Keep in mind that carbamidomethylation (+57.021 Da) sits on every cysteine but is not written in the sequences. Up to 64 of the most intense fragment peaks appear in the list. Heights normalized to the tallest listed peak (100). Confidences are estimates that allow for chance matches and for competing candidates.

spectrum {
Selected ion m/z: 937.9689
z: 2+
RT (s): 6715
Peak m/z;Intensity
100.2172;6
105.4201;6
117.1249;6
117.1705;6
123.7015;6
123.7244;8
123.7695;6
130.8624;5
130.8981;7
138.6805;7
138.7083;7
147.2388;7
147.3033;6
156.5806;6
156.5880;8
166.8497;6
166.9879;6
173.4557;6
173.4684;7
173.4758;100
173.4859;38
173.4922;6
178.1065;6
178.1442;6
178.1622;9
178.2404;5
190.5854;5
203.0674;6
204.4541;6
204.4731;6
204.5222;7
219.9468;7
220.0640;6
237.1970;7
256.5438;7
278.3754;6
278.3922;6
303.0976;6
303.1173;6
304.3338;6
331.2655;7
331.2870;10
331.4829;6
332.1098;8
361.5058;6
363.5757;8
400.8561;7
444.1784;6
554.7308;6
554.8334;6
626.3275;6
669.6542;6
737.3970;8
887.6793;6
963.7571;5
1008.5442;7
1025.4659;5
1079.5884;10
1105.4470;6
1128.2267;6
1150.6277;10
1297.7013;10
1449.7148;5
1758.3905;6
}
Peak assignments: 203.07 b2; 332.11 b3; 737.40 y7; 1008.54 y10; 1025.47 b10; 1079.59 y11; 1150.63 y12; 1297.70 y13
Peptide call: SDEVFFAATGISGGTFLR, probability 90%
Modifications: none | Formula: C85H127N21O27 | Precursor mass error: +1.2 ppm | Cleavages seen: 8 of 17 | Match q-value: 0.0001 | Protein match: Fructose-1,6-bisphosphatase (glpX, Q72BU5) | Location: 266-283 | Protein's organism: Nitratidesulfovibrio vulgaris

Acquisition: The sample was prepared from Nitratidesulfovibrio vulgaris str. Hildenborough. Conditions of this sample: strain: Hildenborough DSM 644; material: whole cell pellet; treatment: no sulfamethoxazole; dose: 0 µM; medium: hydrogen, acetate, sulfate; time: day 31, late stationary phase; extract: tryptic digest of crude extract. Digestion enzyme: trypsin. Fragmentation by HCD; spectra measured on Orbitrap Fusion.